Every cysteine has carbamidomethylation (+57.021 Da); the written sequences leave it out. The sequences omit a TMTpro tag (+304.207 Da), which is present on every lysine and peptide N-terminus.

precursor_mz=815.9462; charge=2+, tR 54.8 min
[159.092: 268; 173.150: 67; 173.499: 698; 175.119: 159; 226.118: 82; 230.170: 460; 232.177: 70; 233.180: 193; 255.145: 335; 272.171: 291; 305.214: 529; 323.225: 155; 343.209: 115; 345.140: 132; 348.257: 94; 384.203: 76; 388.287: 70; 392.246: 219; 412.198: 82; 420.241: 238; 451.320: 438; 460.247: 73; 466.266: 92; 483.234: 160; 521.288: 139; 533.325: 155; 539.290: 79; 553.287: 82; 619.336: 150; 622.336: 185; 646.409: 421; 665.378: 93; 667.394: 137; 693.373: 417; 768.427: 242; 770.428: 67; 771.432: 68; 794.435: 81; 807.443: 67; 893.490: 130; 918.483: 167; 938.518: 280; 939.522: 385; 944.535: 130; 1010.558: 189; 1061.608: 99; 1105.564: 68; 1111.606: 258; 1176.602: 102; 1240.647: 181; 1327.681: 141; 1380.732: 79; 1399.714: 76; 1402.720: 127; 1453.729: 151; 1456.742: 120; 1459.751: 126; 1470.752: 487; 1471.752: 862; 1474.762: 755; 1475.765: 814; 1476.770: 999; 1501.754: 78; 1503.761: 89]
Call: SETAPAGWALAPR
Confidence in the match: 99%
Could also be: nothing close
Modifications: only the fixed ones
Molecular formula: C67[13C]7H116N18[15N]2O21
Calculated monoisotopic mass: 1629.8799 Da
Precursor mass error: -1.3 ppm
Backbone bonds with an ion: 9 of 12
Explained peaks:
[159.092: 268 = imm. W; 173.150: 67 = ?; 173.499: 698 = ?; 175.119: 159 = y1+; 226.118: 82 = ?; 230.170: 460 = ?; 232.177: 70 = ?; 233.180: 193 = ?; 255.145: 335 = y2-NH3+; 272.171: 291 = y2+; 305.214: 529 = whole tag; 323.225: 155 = ?; 343.209: 115 = y3+; 345.140: 132 = ?; 348.257: 94 = ?; 384.203: 76 = ?; 388.287: 70 = ?; 392.246: 219 = b1+; 412.198: 82 = ?; 420.241: 238 = ?; 451.320: 438 = ?; 460.247: 73 = ?; 466.266: 92 = ?; 483.234: 160 = ?; 521.288: 139 = b2+; 533.325: 155 = ?; 539.290: 79 = ?; 553.287: 82 = ?; 619.336: 150 = ?; 622.336: 185 = b3+; 646.409: 421 = ?; 665.378: 93 = a4+; 667.394: 137 = ?; 693.373: 417 = b4+; 768.427: 242 = ?; 770.428: 67 = y7+; 771.432: 68 = ?; 794.435: 81 = ?; 807.443: 67 = ?; 893.490: 130 = ?; 918.483: 167 = b7+; 938.518: 280 = y9+; 939.522: 385 = ?; 944.535: 130 = ?; 1010.558: 189 = ?; 1061.608: 99 = ?; 1105.564: 68 = ?; 1111.606: 258 = ?; 1176.602: 102 = ?; 1240.647: 181 = ?; 1327.681: 141 = ?; 1380.732: 79 = ?; 1399.714: 76 = ?; 1402.720: 127 = ?; 1453.729: 151 = ?; 1456.742: 120 = ?; 1459.751: 126 = ?; 1470.752: 487 = ?; 1471.752: 862 = ?; 1474.762: 755 = ?; 1475.765: 814 = ?; 1476.770: 999 = ?; 1501.754: 78 = ?; 1503.761: 89 = ?]

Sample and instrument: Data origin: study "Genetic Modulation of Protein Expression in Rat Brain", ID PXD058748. The sample analysed here came from Rattus norvegicus. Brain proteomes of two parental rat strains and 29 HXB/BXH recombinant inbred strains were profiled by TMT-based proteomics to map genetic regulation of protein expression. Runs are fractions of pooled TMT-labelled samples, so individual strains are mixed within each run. The digesting enzyme was trypsin. Precursors were fragmented using HCD; instrument: Orbitrap Fusion.